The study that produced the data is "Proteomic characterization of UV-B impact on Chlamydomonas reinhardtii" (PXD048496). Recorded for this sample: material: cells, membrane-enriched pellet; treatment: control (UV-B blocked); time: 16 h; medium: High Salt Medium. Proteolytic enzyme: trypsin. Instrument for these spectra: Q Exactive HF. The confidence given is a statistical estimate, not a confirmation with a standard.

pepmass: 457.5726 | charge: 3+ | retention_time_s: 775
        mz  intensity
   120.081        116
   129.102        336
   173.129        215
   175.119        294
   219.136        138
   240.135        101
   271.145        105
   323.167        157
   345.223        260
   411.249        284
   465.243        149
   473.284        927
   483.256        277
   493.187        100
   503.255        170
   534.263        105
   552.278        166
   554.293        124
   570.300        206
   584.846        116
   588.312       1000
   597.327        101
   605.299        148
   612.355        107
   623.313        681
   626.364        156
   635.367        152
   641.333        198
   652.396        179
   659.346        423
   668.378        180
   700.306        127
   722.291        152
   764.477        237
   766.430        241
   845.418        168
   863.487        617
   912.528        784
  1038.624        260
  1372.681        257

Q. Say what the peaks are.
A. 175.119 y1; 240.135 b3; 345.223 y3; 465.243 b6-H2O; 473.284 y5; 483.256 b6; 554.293 b7; 570.300 y6-H2O; 588.312 y6; 623.313 b8-H2O; 659.346 y7

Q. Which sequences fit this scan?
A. APAATAASAADGAVAR
Match probability: 99%

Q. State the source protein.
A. Uncharacterized protein (CHLRE_12g530850v5, A0A2K3D4T2), residues 866 to 881.